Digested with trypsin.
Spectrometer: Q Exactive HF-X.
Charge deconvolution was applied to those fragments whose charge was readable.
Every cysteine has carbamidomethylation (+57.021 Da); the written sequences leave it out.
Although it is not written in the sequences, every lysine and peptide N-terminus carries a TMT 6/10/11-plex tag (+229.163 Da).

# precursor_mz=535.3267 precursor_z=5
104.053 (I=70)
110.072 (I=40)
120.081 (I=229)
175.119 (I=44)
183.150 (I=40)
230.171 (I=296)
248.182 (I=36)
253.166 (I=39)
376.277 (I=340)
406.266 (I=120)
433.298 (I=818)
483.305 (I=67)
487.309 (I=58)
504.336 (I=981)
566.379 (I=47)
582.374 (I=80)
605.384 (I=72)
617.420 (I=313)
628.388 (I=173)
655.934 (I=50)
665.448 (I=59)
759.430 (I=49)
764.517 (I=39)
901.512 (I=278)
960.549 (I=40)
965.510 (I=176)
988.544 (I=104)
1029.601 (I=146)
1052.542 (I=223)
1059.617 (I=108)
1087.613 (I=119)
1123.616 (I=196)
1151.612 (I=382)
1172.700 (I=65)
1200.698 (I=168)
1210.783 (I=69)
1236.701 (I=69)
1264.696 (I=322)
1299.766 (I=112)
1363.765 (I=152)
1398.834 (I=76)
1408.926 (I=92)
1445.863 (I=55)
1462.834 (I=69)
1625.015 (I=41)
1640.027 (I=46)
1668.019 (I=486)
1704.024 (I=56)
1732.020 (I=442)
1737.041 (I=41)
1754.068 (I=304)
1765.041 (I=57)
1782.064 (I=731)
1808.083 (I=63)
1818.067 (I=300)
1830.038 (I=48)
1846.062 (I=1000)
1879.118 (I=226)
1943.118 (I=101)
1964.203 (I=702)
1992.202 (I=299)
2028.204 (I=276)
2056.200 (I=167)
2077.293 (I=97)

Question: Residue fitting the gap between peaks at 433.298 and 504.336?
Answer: gap=71.038; residue=alanine (A); residue mass=71.037

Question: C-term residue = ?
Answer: Lysine (K)

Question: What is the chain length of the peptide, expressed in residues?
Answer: The peptide is 20 residues long.

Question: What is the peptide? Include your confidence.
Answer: M(+15.99)FLRGDSVIVVLRNPLIAGK (prob. 0.99)

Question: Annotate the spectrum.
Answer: 104.05 -> immonium M, 120.08 -> immonium F, 230.17 -> intact tag, 376.28 -> y1, 433.30 -> y2, 483.31 -> int. VLRN, 487.31 -> y3-NH3, 504.34 -> y3, 617.42 -> y4, 901.51 -> b6-CH4SO, 965.51 -> b6, 988.54 -> b7-CH4SO, 1052.54 -> b7, 1087.61 -> b8-CH4SO, 1123.62 -> a8, 1151.61 -> b8, 1200.70 -> b9-CH4SO, 1210.78 -> y9, 1236.70 -> a9, 1264.70 -> b9, 1299.77 -> b10-CH4SO, 1363.77 -> b10, 1398.83 -> b11-CH4SO, 1408.93 -> y11, 1462.83 -> b11, 1668.02 -> b13-CH4SO, 1704.02 -> a13, 1732.02 -> b13, 1782.06 -> b14-CH4SO, 1818.07 -> a14, 1846.06 -> b14, 1879.12 -> b15-CH4SO, 1943.12 -> b15, 1992.20 -> b16-CH4SO, 2028.20 -> a16, 2056.20 -> b16

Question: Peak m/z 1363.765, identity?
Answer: The peak at m/z 1363.765 is the ion b10, which here means the first 10 residues (MFLRGDSVIV), charge 1+.